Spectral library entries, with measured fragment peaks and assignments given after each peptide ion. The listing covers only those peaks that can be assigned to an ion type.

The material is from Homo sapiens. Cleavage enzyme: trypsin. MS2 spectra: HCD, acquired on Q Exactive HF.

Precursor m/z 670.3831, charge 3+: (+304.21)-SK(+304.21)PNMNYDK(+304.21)
305.214[74] cleaved tag | 392.246[22] b1 | 412.778[24] b2^2 | 451.320[100] y1
518.327[12] b4^2 | 566.347[35] y2 | 583.846[15] b5^2 | 640.869[16] b6^2
729.413[23] y3 | 779.913[19] b8^2 | 824.552[17] b2 | 843.457[26] y4
974.496[12] y5 | 1185.587[45] y7
Estimated confidence: very strong, 99%

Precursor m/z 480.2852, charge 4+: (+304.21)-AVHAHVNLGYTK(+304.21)
110.072[50] H immonium | 136.076[100] Y immonium | 181.109[5] int(HA-CO) | 209.104[5] int(HA)
209.140[4] int(VH-CO) | 214.119[2] int(VN) | 237.135[4] int(VH) | 267.684[3] y2-H2O^2
276.688[8] y2^2 | 305.214[13] cleaved tag | 306.693[9] b3^2 | 342.212[5] b4^2
345.201[8] b7^3 | 351.178[3] int(HVN) | 376.252[11] b1 | 410.741[30] b5^2
451.320[72] y1 | 460.275[12] b6^2 | 460.776[12] b6^2 M+1 | 475.320[17] b2
508.292[3] b7-H2O^2 | 517.297[31] b7^2 | 517.799[39] b7^2 M+1 | 534.359[3] y2-H2O
552.368[40] y2 | 573.839[5] b8^2 | 584.384[4] a3 | 602.351[15] b9^2
612.380[16] b3 | 655.425[3] a4 | 683.417[23] b4 | 697.423[4] y3-H2O
715.433[5] y3 | 754.444[5] y4-H2O
Estimated confidence: very strong, 99%

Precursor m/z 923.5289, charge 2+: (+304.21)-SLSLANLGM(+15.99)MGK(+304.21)
305.215[42] cleaved tag | 392.247[47] b1 | 451.320[48] y1 | 505.332[29] b2
508.342[36] y2 | 574.350[8] b3-H2O | 592.363[39] b3 | 639.383[27] y3
677.453[11] a4 | 687.436[11] b4-H2O | 705.448[33] b4 | 722.420[12] y4-CH4SO
776.485[34] b5 | 779.442[37] y5-CH4SO | 843.442[16] y5 | 890.529[37] b6
891.528[100] parent-CH4SO^2 | 915.020[8] parent-NH3^2 | 1003.614[23] b7 | 1006.572[15] y7-CH4SO
1060.637[16] b8 | 1077.607[16] y8-CH4SO | 1143.675[10] b9-CH4SO | 1277.727[8] y10-CH4SO
Estimated confidence: very strong, 98%